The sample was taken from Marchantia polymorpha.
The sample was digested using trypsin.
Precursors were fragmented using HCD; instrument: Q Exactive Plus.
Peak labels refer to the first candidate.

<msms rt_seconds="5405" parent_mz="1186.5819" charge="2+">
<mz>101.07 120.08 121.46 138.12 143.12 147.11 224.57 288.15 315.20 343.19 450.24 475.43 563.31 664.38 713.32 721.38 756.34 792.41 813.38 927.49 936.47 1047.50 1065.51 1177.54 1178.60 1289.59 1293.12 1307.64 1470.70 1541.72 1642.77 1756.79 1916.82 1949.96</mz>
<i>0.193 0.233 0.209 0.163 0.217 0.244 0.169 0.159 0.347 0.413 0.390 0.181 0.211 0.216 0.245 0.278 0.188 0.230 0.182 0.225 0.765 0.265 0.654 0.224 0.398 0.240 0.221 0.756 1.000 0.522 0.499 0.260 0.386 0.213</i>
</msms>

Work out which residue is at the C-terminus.
Lysine (K)

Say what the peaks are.
147.11 -> y1; 315.20 -> a4; 343.19 -> b4; 450.24 -> y4; 563.31 -> y5; 664.38 -> y6; 713.32 -> b7-NH3; 721.38 -> y7; 792.41 -> y8; 813.38 -> b8-H2O; 936.47 -> y10; 1047.50 -> b10-H2O; 1065.51 -> b10; 1177.54 -> b11-NH3; 1178.60 -> y12; 1289.59 -> b12-H2O; 1307.64 -> b12; 1470.70 -> y14; 1541.72 -> y15; 1642.77 -> y16; 1916.82 -> y18

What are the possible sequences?
ATGILC(cam)NTAYELEGSAGTLMATK 99%

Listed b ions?
b4, b10 and b12.

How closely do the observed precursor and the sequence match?
Against the calculated m/z of 1186.5773, the error is +3.9 ppm.